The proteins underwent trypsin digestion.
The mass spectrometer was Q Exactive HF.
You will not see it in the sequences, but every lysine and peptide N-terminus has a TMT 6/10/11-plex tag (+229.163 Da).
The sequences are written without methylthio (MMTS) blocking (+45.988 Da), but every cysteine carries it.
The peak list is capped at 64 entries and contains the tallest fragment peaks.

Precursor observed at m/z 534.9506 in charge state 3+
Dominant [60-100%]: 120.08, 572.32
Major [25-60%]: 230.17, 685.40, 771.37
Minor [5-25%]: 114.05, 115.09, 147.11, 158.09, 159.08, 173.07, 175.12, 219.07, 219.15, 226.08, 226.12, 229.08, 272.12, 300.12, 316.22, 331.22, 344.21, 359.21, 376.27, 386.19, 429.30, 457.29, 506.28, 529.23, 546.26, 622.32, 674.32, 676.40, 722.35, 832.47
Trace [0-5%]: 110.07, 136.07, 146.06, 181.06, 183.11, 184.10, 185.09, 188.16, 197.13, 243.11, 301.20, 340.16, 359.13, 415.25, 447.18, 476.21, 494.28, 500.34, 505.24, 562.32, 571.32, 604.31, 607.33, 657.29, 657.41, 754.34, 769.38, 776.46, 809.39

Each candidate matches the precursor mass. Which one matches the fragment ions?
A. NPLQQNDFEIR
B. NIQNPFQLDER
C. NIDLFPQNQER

C, NIDLFPQNQER.

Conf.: almost certain, 99%
Fragment ions: 120.08 -> immonium F; 572.32 -> b3; 771.37 -> y6; 685.40 -> b4; 230.17 -> tag ion; 344.21 -> b1; 386.19 -> y6 2+; 457.29 -> b2; 674.32 -> y5; 546.26 -> y4; 175.12 -> y1; 226.12 -> internal PQ; 832.47 -> b5; 429.30 -> a2; 316.22 -> a1; 158.09 -> y1-NH3; 529.23 -> y4-NH3; 657.41 -> a4; 243.11 -> internal QN; 657.29 -> y5-NH3; 754.34 -> y6-NH3; 340.16 -> internal PQN